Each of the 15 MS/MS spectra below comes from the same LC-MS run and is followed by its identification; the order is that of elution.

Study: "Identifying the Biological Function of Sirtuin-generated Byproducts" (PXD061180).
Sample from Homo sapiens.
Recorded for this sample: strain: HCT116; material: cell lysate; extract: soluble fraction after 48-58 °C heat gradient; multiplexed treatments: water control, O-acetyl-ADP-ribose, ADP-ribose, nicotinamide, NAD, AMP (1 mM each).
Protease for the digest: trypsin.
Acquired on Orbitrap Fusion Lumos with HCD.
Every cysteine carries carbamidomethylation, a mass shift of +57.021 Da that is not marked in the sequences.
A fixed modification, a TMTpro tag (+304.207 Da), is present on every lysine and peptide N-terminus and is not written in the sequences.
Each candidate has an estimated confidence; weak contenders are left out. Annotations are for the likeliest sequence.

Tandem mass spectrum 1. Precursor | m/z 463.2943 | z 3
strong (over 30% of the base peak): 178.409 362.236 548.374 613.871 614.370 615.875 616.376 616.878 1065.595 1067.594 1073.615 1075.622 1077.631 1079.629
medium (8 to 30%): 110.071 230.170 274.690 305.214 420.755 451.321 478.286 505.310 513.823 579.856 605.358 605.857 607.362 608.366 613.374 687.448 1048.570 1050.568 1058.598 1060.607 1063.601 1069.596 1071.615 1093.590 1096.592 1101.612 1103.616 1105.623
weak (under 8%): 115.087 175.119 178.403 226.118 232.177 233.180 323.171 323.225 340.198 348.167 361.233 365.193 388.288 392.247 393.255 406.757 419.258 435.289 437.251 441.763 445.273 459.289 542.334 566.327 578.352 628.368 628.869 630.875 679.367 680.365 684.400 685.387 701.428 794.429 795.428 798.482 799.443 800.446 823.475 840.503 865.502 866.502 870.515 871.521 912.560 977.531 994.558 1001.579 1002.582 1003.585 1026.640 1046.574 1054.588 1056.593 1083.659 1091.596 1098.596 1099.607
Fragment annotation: 451.321 y(1) +K, 548.374 y(2) +P, 274.690 y(2) 2+, 1026.640 y(6), 513.823 y(6) 2+, 362.236 b(1) +G, 459.289 b(2) +P, 684.400 b(4) +PQ, 840.503 b(5) +R, 420.755 b(5) 2+, 687.448 y(3)-NH3, 912.560 y(5)-NH3, 505.310 y(6)-NH3 2+, 823.475 b(5)-NH3, 305.214 cleaved tag
First choice: GPPQRPK - probable
Modifications: only the fixed ones

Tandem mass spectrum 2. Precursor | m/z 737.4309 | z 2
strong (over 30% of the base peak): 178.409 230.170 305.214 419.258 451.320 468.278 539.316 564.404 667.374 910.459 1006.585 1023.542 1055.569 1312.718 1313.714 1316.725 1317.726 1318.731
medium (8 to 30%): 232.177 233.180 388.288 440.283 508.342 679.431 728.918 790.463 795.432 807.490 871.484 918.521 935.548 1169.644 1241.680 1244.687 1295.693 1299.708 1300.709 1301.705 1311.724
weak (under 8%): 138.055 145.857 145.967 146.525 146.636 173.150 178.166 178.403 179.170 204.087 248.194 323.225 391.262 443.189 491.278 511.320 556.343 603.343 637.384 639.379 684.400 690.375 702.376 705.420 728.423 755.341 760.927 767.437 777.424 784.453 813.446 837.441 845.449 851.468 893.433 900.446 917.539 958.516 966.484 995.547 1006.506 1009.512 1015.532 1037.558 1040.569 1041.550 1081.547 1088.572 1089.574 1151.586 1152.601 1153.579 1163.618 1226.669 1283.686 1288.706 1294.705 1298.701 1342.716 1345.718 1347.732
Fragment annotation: 451.320 y(1) +K, 564.404 y(2) +L, 679.431 y(3) +D, 807.490 y(4) +Q, 935.548 y(5) +Q, 1006.585 y(6) +A, 468.278 b(1) +Y, 539.316 b(2) +A, 667.374 b(3) +Q, 795.432 b(4) +Q, 910.459 b(5) +D, 1023.542 b(6) +L, 790.463 y(4)-NH3, 917.539 y(5)-H2O, 918.521 y(5)-NH3, 777.424 b(4)-H2O, 893.433 b(5)-NH3, 440.283 a(1), 511.320 a(2), 639.379 a(3), 767.437 a(4), 995.547 a(6), 728.423 parent-H2O 2+, 728.918 parent-NH3 2+, 443.189 internal AQQD, 305.214 cleaved tag
First choice: YAQQDLK - secure
Modifications: only the fixed ones

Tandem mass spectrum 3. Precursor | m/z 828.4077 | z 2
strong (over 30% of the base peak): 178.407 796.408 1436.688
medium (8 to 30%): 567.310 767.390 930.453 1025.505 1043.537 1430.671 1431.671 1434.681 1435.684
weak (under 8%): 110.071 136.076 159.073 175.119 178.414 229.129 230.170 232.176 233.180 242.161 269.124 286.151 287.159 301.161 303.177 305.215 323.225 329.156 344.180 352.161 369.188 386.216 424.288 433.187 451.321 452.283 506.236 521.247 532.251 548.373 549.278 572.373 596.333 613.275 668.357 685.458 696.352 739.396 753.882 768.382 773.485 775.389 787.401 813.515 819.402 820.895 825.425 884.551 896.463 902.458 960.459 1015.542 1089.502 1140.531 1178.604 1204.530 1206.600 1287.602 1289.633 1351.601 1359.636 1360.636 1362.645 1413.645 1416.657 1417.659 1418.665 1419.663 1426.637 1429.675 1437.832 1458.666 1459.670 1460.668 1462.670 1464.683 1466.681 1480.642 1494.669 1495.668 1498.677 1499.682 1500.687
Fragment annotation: 175.119 y(1) +R, 303.177 y(2) +Q, 613.275 y(4) +YM[Oxidation], 960.459 y(7) +AYI, 1089.502 y(8) +E, 1204.530 y(9) +D, 452.283 b(1) +F, 567.310 b(2) +D, 696.352 b(3) +E, 767.390 b(4) +A, 930.453 b(5) +Y, 1043.537 b(6) +I, 1206.600 b(7) +Y, 286.151 y(2)-NH3, 386.216 y(3)-CH4SO, 433.187 y(3)-NH3, 549.278 y(4)-CH4SO, 825.425 y(6)-CH4SO, 896.463 y(7)-CH4SO, 1025.505 y(8)-CH4SO, 1140.531 y(9)-CH4SO, 1289.633 b(8)-CH4SO, 424.288 a(1), 668.357 a(3), 739.396 a(4), 902.458 a(5), 1015.542 a(6), 1178.604 a(7), 796.408 parent-CH4SO 2+, 819.402 parent-H2O 2+, 136.076 immonium Y, 305.215 cleaved tag
First choice: FDEAYIYM[Oxidation]QR - secure
Modifications: oxidation on M8

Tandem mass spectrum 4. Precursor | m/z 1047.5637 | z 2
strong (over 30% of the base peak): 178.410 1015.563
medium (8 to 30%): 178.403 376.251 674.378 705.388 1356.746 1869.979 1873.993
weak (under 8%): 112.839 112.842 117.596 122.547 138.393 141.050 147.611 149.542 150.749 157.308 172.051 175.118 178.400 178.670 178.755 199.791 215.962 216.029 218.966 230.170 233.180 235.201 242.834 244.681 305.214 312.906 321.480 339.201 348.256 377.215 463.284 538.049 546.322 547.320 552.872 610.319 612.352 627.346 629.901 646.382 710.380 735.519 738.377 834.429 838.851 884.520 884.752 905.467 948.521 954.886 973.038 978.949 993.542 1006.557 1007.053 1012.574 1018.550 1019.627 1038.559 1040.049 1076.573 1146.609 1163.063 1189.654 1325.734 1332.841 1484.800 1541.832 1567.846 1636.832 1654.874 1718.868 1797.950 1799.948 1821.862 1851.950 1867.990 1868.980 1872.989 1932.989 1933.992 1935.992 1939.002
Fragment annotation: 175.118 y(1) +R, 377.215 y(3) +TT, 547.320 y(5) +GI, 705.388 y(7) +GT, 834.429 y(8) +E, 905.467 y(9) +A, 1018.550 y(10) +I, 1146.609 y(11) +Q, 1356.746 y(13) +PI, 1484.800 y(14) +Q, 1718.868 y(16) +SM[Oxidation], 376.251 b(1) +A, 463.284 b(2) +S, 610.319 b(3) +M[Oxidation], 738.377 b(4) +Q, 948.521 b(6) +PI, 1076.573 b(7) +Q, 1189.654 b(8) +I, 1567.846 y(15)-CH4SO, 1654.874 y(16)-CH4SO, 546.322 b(3)-CH4SO, 674.378 b(4)-CH4SO, 884.520 b(6)-CH4SO, 1012.574 b(7)-CH4SO, 1325.734 b(10)-CH4SO, 348.256 a(1), 710.380 a(4), 1015.563 parent-CH4SO 2+, 1038.559 parent-H2O 2+, 339.201 internal QPI, 305.214 cleaved tag
First choice: ASM[Oxidation]QPIQIAEGTGITTR - secure
Modifications: oxidation on M3

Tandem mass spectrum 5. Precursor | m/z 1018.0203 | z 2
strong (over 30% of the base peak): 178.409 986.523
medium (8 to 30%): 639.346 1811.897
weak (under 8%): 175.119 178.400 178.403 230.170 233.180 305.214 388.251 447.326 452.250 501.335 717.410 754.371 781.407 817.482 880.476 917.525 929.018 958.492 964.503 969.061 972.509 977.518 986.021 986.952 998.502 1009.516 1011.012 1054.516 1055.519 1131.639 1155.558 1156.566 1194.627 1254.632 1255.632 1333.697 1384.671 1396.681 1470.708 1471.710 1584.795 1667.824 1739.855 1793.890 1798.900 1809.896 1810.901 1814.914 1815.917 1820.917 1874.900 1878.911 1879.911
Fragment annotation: 175.119 y(1) +R, 639.346 y(5), 754.371 y(6) +D, 1054.516 y(10), 1155.558 y(11) +T, 1254.632 y(12) +V, 1470.708 y(14) +SE, 452.250 b(1) +M[Oxidation], 781.407 b(4) +ISE, 880.476 b(5) +V, 1194.627 b(9), 1396.681 b(11) +SD, 501.335 b(2)-CH4SO, 717.410 b(4)-CH4SO, 917.525 b(6)-CH4SO, 986.021 parent-CH4SO 2+, 305.214 cleaved tag, 1255.632 y(12) M+1
First choice: M[Oxidation]ISEVTGGVSDTISYR - probable
Modifications: oxidation on M1

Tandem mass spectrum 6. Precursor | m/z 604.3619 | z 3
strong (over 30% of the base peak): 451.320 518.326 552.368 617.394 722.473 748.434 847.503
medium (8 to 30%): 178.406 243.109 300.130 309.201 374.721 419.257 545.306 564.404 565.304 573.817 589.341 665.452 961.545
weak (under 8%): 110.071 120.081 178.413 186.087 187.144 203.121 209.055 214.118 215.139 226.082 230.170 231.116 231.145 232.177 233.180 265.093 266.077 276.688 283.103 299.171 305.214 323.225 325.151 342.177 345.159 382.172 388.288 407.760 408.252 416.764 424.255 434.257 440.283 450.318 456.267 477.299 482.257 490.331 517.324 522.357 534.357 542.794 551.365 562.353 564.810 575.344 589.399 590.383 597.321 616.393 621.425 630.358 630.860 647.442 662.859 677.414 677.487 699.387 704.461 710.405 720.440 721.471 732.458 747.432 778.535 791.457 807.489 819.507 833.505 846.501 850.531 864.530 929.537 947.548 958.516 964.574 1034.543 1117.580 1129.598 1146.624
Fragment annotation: 451.320 y(1) +K, 552.368 y(2) +T, 276.688 y(2) 2+, 665.452 y(3) +L, 722.473 y(4) +G, 850.531 y(5) +Q, 964.574 y(6) +N, 419.257 b(1) +N, 518.326 b(2) +V, 617.394 b(3) +V, 748.434 b(4) +M, 847.503 b(5) +V, 961.545 b(6) +N, 1146.624 b(8) +QG, 534.357 y(2)-H2O, 647.442 y(3)-H2O, 704.461 y(4)-H2O, 833.505 y(5)-NH3, 416.764 y(5)-H2O 2+, 947.548 y(6)-NH3, 1129.598 b(8)-NH3, 490.331 a(2), 589.399 a(3), 720.440 a(4), 819.507 a(5), 186.087 internal QG, 187.144 internal LT-CO, 203.121 internal VM-CO, 214.118 internal VN, 215.139 internal LT, 231.116 internal VM, 243.109 internal NQ, 299.171 internal QGL, 300.130 internal NQG, 342.177 internal VNQ, 345.159 internal MVN, 305.214 cleaved tag
First choice: NVVMVNQGLTK - secure
Modifications: only the fixed ones

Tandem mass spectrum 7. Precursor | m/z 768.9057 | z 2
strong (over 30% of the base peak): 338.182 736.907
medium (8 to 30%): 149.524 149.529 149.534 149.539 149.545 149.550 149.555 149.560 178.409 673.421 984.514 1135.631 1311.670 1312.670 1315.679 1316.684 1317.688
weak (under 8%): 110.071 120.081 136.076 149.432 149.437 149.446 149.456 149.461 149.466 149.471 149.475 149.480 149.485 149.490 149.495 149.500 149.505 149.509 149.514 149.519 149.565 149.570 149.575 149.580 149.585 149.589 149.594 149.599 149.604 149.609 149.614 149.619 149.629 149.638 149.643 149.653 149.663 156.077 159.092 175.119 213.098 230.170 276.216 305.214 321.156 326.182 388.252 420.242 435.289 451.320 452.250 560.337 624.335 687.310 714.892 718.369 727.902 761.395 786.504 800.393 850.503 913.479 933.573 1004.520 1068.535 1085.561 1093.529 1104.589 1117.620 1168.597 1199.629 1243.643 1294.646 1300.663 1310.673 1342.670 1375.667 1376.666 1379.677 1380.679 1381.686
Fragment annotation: 175.119 y(1) +R, 338.182 y(2) +Y, 687.310 y(5) +FSD, 800.393 y(6) +I, 913.479 y(7) +I, 984.514 y(8) +A, 1085.561 y(9) +T, 452.250 b(1) +M[Oxidation], 624.335 b(3) +TA, 850.503 b(5) +II, 1199.629 b(8) +FSD, 321.156 y(2)-NH3, 1068.535 y(9)-NH3, 560.337 b(3)-CH4SO, 673.421 b(4)-CH4SO, 786.504 b(5)-CH4SO, 933.573 b(6)-CH4SO, 1135.631 b(8)-CH4SO, 736.907 parent-CH4SO 2+, 120.081 immonium F, 136.076 immonium Y, 305.214 cleaved tag
First choice: M[Oxidation]TAIIFSDYR - secure
Modifications: oxidation on M1

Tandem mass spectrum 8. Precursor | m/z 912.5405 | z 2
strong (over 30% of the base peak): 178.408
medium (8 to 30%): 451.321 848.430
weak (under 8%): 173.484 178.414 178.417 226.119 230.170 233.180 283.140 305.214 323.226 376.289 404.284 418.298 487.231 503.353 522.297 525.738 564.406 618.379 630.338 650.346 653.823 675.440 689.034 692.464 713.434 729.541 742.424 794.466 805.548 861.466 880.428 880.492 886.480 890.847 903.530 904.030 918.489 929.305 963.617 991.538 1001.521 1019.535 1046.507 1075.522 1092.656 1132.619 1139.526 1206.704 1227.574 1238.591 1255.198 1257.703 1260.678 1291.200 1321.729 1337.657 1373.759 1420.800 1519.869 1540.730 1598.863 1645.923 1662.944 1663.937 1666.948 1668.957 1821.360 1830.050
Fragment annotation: 451.321 y(1) +K, 564.406 y(2) +L, 692.464 y(3) +Q, 805.548 y(4) +L, 963.617 y(6) +GT, 1092.656 y(7) +E, 1206.704 y(8) +N, 1321.729 y(9) +D, 1420.800 y(10) +V, 404.284 b(1) +V, 503.353 b(2) +V, 618.379 b(3) +D, 861.466 b(5) +NE, 918.489 b(6) +G, 1019.535 b(7) +T, 1132.619 b(8) +L, 1260.678 b(9) +Q, 1373.759 b(10) +L, 675.440 y(3)-NH3, 1001.521 b(7)-H2O, 376.289 a(1), 991.538 a(7), 903.530 parent-H2O 2+, 904.030 parent-NH3 2+, 305.214 cleaved tag
First choice: VVDNEGTLQLK - secure
Modifications: only the fixed ones

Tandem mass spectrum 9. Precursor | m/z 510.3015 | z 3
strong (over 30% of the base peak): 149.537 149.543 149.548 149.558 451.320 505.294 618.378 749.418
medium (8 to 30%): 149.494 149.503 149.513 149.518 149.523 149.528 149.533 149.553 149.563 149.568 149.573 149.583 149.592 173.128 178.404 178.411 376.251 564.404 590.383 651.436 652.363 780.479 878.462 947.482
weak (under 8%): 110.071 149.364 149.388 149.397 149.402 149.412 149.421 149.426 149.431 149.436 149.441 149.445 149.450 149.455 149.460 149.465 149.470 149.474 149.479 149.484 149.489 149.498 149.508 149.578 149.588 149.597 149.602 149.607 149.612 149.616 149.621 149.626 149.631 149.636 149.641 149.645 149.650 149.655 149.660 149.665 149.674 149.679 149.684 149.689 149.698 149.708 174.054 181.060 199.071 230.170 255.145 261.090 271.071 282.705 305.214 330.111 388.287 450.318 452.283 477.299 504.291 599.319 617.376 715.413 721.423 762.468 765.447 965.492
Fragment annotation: 451.320 y(1) +K, 564.404 y(2) +I, 282.705 y(2) 2+, 651.436 y(3) +S, 780.479 y(4) +E, 376.251 b(1) +A, 505.294 b(2) +E, 618.378 b(3) +I, 749.418 b(4) +M, 878.462 b(5) +E, 965.492 b(6) +S, 762.468 y(4)-H2O, 947.482 b(6)-H2O, 477.299 a(2), 590.383 a(3), 721.423 a(4), 305.214 cleaved tag
First choice: AEIMESIK - secure
Modifications: only the fixed ones

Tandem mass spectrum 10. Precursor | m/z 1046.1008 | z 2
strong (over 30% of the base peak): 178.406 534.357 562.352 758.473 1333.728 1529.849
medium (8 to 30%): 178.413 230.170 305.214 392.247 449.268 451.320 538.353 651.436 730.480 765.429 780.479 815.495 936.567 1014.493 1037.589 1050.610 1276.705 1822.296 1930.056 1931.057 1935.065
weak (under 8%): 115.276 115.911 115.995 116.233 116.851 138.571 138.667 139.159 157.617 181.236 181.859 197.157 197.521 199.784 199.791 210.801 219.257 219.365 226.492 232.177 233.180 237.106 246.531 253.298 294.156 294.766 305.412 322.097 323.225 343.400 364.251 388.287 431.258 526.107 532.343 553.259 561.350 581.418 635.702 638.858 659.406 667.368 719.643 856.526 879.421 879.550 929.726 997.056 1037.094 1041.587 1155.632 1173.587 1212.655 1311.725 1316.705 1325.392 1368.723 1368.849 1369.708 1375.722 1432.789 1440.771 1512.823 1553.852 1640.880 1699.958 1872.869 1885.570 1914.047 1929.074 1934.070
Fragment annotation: 451.320 y(1) +K, 538.353 y(2) +S, 651.436 y(3) +L, 780.479 y(4) +E, 879.550 y(5) +V, 936.567 y(6) +G, 1050.610 y(7) +N, 1276.705 y(9) +PE, 638.858 y(9) 2+, 1333.728 y(10) +G, 667.368 y(10) 2+, 1432.789 y(11) +V, 1529.849 y(12) +P, 765.429 y(12) 2+, 1699.958 y(14) +GL, 392.247 b(1) +S, 449.268 b(2) +G, 562.352 b(3) +L, 659.406 b(4) +P, 758.473 b(5) +V, 815.495 b(6) +G, 1041.587 b(8) +PE, 1155.632 b(9) +N, 1212.655 b(10) +G, 1311.725 b(11) +V, 1440.771 b(12) +E, 1553.852 b(13) +L, 1640.880 b(14) +S, 1316.705 y(10)-NH3, 1512.823 y(12)-NH3, 431.258 b(2)-H2O, 364.251 a(1), 534.357 a(3), 730.480 a(5), 1037.094 parent-H2O 2+, 1037.589 parent-NH3 2+, 305.214 cleaved tag
First choice: SGLPVGPENGVELSK - secure
Modifications: only the fixed ones

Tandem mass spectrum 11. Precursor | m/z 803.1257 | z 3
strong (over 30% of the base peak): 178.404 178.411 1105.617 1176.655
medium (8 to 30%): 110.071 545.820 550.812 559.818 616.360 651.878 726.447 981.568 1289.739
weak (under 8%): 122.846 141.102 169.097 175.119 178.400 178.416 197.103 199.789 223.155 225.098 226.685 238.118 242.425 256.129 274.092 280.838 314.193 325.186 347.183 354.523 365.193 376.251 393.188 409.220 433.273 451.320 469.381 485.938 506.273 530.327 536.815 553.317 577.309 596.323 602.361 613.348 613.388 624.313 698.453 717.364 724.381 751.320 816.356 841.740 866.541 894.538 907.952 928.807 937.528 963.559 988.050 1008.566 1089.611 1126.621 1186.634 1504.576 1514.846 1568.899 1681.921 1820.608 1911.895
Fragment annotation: 175.119 y(1) +R, 613.348 y(5), 937.528 y(8) +PVQ, 1008.566 y(9) +A, 1105.617 y(10) +P, 553.317 y(10) 2+, 1176.655 y(11) +A, 1289.739 y(12) +I, 1681.921 y(16), 988.050 y(19) 2+ +PPV, 376.251 b(1) +A, 433.273 b(2) +G, 530.327 b(3) +P, 726.447 b(5) +PV, 894.538 b(7) +PA, 981.568 b(8) +S, 559.818 b(9) 2+ +H, 616.360 b(10) 2+ +I, 651.878 b(11) 2+ +A, 596.323 y(5)-NH3, 724.381 y(6)-NH3, 963.559 b(8)-H2O, 550.812 b(9)-H2O 2+, 698.453 a(5), 866.541 a(7), 141.102 internal PA-CO, 169.097 internal PA, 197.103 internal SH-CO, 225.098 internal SH, 238.118 internal PAS-H2O, 256.129 internal PAS, 325.186 internal PVQ, 393.188 internal PASH, 409.220 internal ASHI, 506.273 internal PASHI, 577.309 internal PASHIA, 110.071 immonium H
First choice: AGPPVPASHIAPAPVQPPMIR - secure
Modifications: only the fixed ones

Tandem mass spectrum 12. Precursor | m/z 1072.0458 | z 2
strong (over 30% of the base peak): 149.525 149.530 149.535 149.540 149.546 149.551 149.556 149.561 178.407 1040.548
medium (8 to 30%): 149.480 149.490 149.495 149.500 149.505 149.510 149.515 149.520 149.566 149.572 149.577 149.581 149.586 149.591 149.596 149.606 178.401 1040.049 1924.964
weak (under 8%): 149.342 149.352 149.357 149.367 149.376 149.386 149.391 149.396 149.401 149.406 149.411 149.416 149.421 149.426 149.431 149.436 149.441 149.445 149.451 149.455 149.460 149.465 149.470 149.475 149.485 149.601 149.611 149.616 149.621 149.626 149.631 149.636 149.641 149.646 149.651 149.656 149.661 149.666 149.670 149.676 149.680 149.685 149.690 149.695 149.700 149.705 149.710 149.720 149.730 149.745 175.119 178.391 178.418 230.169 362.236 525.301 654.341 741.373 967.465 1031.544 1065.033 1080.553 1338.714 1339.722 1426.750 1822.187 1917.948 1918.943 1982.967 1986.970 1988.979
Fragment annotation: 175.119 y(1) +R, 362.236 b(1) +G, 525.301 b(2) +Y, 654.341 b(3) +E, 741.373 b(4) +S, 967.465 b(6) +PE, 1080.553 b(7) +I, 1338.714 y(12)-CH4SO, 1040.049 parent-CH4SO 2+, 1339.722 y(12)-CH4SO M+1
First choice: GYESPEIALNCGIM[Oxidation]LR - probable
Modifications: oxidation on M14

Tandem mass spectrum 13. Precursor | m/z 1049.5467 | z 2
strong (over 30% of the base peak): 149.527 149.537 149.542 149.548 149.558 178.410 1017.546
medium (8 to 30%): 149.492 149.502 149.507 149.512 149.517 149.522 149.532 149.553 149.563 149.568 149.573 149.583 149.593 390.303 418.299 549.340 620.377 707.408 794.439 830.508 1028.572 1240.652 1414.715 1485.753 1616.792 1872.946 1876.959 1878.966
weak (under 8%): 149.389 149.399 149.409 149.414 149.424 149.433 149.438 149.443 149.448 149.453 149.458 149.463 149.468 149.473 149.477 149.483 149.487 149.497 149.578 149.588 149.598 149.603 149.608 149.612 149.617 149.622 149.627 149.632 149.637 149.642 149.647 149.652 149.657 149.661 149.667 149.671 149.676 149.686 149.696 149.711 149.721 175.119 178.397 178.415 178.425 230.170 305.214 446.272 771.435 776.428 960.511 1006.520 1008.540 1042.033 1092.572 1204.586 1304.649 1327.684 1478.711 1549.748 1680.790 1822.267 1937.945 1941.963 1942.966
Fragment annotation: 175.119 y(1) +R, 446.272 y(4) +SAL, 830.508 y(8), 1092.572 y(10) +M[Oxidation]D, 1304.649 y(12) +PD, 1478.711 y(14) +SS, 1549.748 y(15) +A, 1680.790 y(16) +M, 418.299 b(1) +I, 549.340 b(2) +M, 620.377 b(3) +A, 707.408 b(4) +S, 794.439 b(5) +S, 1006.520 b(7) +PD, 1028.572 y(10)-CH4SO, 1240.652 y(12)-CH4SO, 1327.684 y(13)-CH4SO, 1414.715 y(14)-CH4SO, 1485.753 y(15)-CH4SO, 1616.792 y(16)-CH4SO, 776.428 b(5)-H2O, 1204.586 b(9)-CH4SO, 390.303 a(1), 1017.546 parent-CH4SO 2+, 305.214 cleaved tag
First choice: IMASSPDM[Oxidation]DLATVSALR - probable
Modifications: oxidation on M8

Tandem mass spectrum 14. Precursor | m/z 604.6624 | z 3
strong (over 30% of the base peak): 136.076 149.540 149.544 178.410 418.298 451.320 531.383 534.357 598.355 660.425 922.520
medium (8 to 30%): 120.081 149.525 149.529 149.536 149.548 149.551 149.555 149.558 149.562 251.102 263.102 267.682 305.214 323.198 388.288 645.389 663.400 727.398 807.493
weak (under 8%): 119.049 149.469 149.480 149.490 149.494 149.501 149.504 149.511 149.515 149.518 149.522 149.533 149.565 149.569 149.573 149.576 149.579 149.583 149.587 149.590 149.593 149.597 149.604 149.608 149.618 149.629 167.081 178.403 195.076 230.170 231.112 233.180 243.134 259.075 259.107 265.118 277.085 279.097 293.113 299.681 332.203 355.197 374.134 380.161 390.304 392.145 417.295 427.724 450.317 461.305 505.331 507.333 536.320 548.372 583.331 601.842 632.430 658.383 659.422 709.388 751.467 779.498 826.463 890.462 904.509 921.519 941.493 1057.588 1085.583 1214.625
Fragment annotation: 451.320 y(1) +K, 598.355 y(2) +M[Oxidation], 299.681 y(2) 2+, 727.398 y(3) +E, 890.462 y(4) +Y, 418.298 b(1) +I, 531.383 b(2) +L, 660.425 b(3) +E, 807.493 b(4) +F, 922.520 b(5) +D, 1085.583 b(6) +Y, 1214.625 b(7) +E, 534.357 y(2)-CH4SO, 267.682 y(2)-CH4SO 2+, 663.400 y(3)-CH4SO, 709.388 y(3)-H2O, 355.197 y(3)-H2O 2+, 826.463 y(4)-CH4SO, 941.493 y(5)-CH4SO, 904.509 b(5)-H2O, 390.304 a(1), 632.430 a(3), 779.498 a(4), 1057.588 a(6), 583.331 parent-CH4SO 3+, 243.134 internal LE, 251.102 internal DY-CO, 259.075 internal EM[Oxidation]-H2O, 263.102 internal FD, 265.118 internal YE-CO, 277.085 internal EM[Oxidation], 279.097 internal DY, 293.113 internal YE, 374.134 internal EFD-H2O, 392.145 internal EFD, 120.081 immonium F, 136.076 immonium Y, 305.214 cleaved tag
First choice: ILEFDYEM[Oxidation]K - secure
Modifications: oxidation on M8

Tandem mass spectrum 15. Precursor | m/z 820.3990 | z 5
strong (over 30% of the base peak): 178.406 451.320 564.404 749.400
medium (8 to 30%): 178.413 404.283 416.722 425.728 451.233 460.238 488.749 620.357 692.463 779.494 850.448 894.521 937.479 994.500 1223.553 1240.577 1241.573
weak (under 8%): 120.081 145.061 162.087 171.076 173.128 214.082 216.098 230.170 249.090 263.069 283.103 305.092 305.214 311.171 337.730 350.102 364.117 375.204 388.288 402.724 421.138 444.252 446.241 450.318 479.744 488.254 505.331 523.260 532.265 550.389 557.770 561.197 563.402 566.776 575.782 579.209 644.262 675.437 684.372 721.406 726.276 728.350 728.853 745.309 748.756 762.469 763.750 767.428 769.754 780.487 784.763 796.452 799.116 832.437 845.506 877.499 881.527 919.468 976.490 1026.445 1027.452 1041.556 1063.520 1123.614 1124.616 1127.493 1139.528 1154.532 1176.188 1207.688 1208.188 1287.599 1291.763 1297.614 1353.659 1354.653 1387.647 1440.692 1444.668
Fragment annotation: 451.320 y(1) +K, 564.404 y(2) +I, 692.463 y(3) +Q, 779.494 y(4) +S, 894.521 y(5) +D, 1041.556 y(6) +M[Oxidation], 404.283 b(1) +V, 505.331 b(2) +T, 620.357 b(3) +D, 749.400 b(4) +E, 850.448 b(5) +T, 937.479 b(6) +S, 994.500 b(7) +G, 1154.532 b(8) +C, 1241.573 b(9) +S, 1354.653 b(10) +L, 1297.614 b(21) 2+, 675.437 y(3)-NH3, 762.469 y(4)-NH3, 877.499 y(5)-NH3, 832.437 b(5)-H2O, 919.468 b(6)-H2O, 976.490 b(7)-H2O, 1223.553 b(9)-H2O, 721.406 a(4), 145.061 internal SG, 216.098 internal SQ, 249.090 internal TM[Oxidation], 263.069 internal M[Oxidation]D, 305.092 internal SGC, 350.102 internal M[Oxidation]DS, 364.117 internal TM[Oxidation]D, 421.138 internal GTM[Oxidation]D, 120.081 immonium F, 305.214 cleaved tag
First choice: VTDETSGCSLTCAQFHPDGLIFGTGTM[Oxidation]DSQIK - secure
Modifications: oxidation on M27